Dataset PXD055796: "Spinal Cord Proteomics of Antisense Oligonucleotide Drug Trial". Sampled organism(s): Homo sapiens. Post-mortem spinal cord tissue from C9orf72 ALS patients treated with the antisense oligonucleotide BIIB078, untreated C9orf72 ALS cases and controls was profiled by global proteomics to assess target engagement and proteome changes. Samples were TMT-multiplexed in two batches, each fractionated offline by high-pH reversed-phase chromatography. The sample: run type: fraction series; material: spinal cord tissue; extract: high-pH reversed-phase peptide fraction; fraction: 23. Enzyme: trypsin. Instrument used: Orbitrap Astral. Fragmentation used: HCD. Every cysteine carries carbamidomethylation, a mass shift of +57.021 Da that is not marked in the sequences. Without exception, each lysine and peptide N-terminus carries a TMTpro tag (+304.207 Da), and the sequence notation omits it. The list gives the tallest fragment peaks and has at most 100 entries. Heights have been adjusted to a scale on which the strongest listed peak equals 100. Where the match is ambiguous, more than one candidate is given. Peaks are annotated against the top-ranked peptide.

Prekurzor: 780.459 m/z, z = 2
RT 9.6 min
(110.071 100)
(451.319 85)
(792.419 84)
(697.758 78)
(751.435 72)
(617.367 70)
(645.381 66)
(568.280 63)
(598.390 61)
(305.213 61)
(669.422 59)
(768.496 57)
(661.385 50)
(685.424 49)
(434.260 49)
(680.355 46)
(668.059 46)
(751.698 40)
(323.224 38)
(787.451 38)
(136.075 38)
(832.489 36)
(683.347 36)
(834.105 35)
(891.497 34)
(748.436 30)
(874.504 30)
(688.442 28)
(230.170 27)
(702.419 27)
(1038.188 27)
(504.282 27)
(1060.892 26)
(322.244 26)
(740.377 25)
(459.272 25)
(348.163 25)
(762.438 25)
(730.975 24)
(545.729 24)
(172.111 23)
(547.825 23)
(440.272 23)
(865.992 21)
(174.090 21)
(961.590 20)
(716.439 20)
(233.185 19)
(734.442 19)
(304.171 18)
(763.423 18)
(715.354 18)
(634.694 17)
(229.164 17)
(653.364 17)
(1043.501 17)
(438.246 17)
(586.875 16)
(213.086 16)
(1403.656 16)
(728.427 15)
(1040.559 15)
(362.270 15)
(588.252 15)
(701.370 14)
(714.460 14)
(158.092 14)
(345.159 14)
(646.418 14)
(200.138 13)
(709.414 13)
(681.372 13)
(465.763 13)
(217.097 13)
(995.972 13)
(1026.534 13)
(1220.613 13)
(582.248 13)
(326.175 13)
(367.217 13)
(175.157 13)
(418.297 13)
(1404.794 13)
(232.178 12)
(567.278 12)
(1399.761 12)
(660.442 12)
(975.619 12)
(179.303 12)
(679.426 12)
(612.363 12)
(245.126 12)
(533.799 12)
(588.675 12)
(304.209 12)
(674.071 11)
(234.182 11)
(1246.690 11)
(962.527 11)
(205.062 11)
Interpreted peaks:
y1+ 451.319
y2+ 598.390
y3+ 669.422
y4+ 768.496
b1+ 434.260
b3+ 661.385
b4+ 792.419
b5+ 891.497
b6+ 962.527
cleaved tag 305.213
Match: ENIMVAFK (prob. 0.99)
Elemental formula: C59[13C]14H120N12[15N]4O18S; Bond coverage: 6 of 7; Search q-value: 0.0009; Source protein: Aquaporin-4 (AQP4, P55087); Residues: 20-27; Neutral mass: 1558.903 Da